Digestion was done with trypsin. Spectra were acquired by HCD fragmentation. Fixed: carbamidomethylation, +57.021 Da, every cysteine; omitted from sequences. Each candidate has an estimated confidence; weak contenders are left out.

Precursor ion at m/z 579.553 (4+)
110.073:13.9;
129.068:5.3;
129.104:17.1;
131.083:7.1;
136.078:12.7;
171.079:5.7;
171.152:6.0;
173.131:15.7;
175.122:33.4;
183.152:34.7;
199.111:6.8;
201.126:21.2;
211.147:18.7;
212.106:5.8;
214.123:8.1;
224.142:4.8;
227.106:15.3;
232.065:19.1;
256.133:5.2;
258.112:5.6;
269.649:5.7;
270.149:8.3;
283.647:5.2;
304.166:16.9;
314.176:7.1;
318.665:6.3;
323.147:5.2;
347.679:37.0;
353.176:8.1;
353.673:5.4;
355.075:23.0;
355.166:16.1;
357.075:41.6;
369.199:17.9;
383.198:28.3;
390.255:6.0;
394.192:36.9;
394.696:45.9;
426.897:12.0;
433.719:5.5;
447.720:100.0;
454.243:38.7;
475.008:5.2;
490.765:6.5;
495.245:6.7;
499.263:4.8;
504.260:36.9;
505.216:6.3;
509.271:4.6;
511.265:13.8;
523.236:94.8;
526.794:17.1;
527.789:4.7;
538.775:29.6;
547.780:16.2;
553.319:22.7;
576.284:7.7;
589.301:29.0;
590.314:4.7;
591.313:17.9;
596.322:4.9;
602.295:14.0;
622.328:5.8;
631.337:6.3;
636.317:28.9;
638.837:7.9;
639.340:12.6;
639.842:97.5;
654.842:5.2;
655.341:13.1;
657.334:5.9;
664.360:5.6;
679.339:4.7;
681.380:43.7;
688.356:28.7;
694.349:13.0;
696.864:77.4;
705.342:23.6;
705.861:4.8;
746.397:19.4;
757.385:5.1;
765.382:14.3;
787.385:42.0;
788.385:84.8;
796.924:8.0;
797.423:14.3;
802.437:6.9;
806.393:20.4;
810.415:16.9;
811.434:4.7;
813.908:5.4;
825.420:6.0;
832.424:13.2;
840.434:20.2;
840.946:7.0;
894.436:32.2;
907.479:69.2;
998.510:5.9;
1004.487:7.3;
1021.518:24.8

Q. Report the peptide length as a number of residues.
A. 21 residues.

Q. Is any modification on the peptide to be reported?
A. Yes, specifically carbamylation on the N-terminus.

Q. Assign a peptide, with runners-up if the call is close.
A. (+43.01)-TVKHGAGAEISTVNPEQYSKR
Posterior probability: 99%
Next best: none in contention

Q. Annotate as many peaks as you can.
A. 110.073 is imm(H); 136.078 is imm(Y); 175.122 is y1; 258.112 is int GAE; 314.176 is int AEI; 323.147 is int HGAG; 347.679 is b7++; 355.166 is int PEQ; 383.198 is b8++; 390.255 is y3; 447.720 is b9++; 454.243 is y7++; 504.260 is b10++; 511.265 is y8++; 538.775 is b11-H2O++; 547.780 is b11++; 553.319 is y4; 589.301 is b12-H2O++; 638.837 is b13-H2O++; 639.340 is b13-NH3++; 654.842 is y11++; 664.360 is y5-NH3; 681.380 is y5; 810.415 is y6; 811.434 is y14++; 894.436 is b9; 907.479 is y7; 1004.487 is y8-NH3; 1021.518 is y8

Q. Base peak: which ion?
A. The ion observed at m/z 447.720 is b9++. It represents the first 9 residues (TVKHGAGAE), charge 2+.

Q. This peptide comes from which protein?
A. Phosphatidylinositol 5-phosphate 4-kinase type-2 alpha (PIP4K2A, P48426), residues 376 to 396 (shared; other genes: 1).

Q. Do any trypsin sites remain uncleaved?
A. Uncut after K3 and K20; total 2.